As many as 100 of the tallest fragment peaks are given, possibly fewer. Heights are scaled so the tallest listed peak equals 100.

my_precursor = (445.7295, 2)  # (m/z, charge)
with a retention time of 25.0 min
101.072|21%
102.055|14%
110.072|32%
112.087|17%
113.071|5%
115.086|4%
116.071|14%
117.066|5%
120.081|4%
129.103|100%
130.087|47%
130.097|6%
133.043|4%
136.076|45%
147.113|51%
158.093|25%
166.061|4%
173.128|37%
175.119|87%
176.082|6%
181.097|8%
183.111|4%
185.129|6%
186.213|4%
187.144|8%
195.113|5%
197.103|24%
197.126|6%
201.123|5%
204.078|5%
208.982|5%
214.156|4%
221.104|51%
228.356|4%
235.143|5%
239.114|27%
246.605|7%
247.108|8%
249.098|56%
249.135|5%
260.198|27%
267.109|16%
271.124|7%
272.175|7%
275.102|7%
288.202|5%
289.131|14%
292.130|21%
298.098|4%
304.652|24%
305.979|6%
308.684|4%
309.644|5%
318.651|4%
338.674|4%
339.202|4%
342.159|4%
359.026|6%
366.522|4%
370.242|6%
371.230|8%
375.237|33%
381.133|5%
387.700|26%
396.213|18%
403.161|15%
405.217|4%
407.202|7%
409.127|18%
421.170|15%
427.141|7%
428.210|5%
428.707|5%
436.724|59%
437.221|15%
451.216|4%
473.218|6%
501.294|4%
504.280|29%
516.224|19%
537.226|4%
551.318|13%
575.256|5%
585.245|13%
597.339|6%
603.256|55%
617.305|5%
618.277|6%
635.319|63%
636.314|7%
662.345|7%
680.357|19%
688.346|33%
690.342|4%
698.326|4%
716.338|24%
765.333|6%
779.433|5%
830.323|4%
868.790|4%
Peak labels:
- y1, 175.12
- y2, 288.20
- y3, 375.24
- y4, 504.28
- y5, 635.32
- y6^2+, 396.21
- b4, 516.22
- b5, 603.26
- b6, 716.34
- y1-NH3, 158.09
- y5-H2O, 617.31
- y6-NH3^2+, 387.70
- b2-NH3, 239.11
- b5-H2O, 585.25
- b6-H2O, 698.33
- a6, 688.35
- parent-H2O^2+, 436.72
- parent-NH3^2+, 437.22
- imm E, 102.06
- imm R-NH3, 112.09
Peptide: (ac)-GRMESIR
Confidence: 0.80
Other candidates: none in contention
Measured neutral mass: 889.444 Da

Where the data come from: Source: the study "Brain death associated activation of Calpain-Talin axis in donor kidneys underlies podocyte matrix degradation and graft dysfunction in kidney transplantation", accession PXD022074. Sample species: Homo sapiens. Peptides were produced with trypsin as the protease. Which instrument? Q Exactive HF.